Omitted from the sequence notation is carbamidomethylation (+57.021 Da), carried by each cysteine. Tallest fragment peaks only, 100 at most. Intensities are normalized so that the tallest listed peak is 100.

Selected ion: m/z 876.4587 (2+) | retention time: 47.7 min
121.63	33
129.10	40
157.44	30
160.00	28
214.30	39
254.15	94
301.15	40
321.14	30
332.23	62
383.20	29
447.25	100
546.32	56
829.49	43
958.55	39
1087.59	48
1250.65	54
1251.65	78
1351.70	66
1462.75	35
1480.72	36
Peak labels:
- y3 +GKK, 332.23
- y4 +N(deam), 447.25
- y5 +V, 546.32
- y8 +GLI, 829.49
- y9 +E, 958.55
- y10 +E, 1087.59
- y11 +Y, 1250.65
- y12 +T, 1351.70
- y13 +E, 1480.72
- y1-H2O, 129.10
- y13-H2O, 1462.75
- b3-H2O, 254.15
- b4-H2O, 383.20
- internal N(deam)GK, 301.15
- y11 13C, 1251.65
Peptide call: GTIETYEEGLIVN(deam)GKK
Confidence in the match: confident
Theoretical neutral mass: 1750.8989 Da
Precursor mass error: +2.3 ppm
Matched intensity: 84%
Bonds covered: 9 of 15
Protein match: Glyceraldehyde-3-phosphate dehydrogenase (ASPBRDRAFT_196232, A0A1L9UKG1)
Position in protein: 57-72
Species: Aspergillus brasiliensis
Observed mass: 1750.903 Da

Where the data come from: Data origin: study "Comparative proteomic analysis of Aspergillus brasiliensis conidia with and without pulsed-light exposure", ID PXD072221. Species sampled: Aspergillus brasiliensis CBS 101740. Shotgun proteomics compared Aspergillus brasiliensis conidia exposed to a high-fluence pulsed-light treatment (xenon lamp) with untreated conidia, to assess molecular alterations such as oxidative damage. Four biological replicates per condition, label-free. Sample details: strain: CBS 101740; material: conidia; treatment: pulsed light; dose: 1.24 J/cm2. Digestion protease: trypsin. The data come from Q Exactive HF.